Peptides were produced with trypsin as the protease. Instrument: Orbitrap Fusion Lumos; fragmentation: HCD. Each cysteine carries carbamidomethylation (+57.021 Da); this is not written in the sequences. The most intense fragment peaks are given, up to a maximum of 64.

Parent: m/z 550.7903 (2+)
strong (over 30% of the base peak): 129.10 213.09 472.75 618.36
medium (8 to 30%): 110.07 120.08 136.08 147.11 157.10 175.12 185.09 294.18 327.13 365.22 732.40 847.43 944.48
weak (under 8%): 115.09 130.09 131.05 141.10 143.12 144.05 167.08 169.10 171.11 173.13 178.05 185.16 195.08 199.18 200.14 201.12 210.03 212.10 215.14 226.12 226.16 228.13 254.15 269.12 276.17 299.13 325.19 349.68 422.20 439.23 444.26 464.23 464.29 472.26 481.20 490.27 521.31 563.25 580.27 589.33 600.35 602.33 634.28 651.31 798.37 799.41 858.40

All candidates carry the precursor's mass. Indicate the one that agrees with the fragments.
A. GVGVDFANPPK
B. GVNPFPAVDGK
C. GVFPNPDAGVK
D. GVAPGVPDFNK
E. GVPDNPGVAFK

The answer is E.

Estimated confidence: 0.99
Fragment matches: 129.10 is a2, 213.09 is int PD, 618.36 is y6, 472.75 is y9 2+, 327.13 is int PDN, 732.40 is y7, 944.48 is y9, 847.43 is y8, 147.11 is y1, 185.09 is int PD-CO, 157.10 is b2, 120.08 is imm F, 365.22 is y3, 294.18 is y2, 130.09 is y1-NH3, 325.19 is int PGVA, 580.27 is b6, 212.10 is int NP, 521.31 is y5, 254.15 is b3, 472.26 is int PGVAF, 228.13 is int GVA, 481.20 is int PDNPG, 171.11 is int VA, 464.23 is y9-NH3 2+, 143.12 is int VA-CO, 464.29 is y4, 276.17 is y2-H2O, 226.16 is a3, 563.25 is b6-NH3, 269.12 is int NPG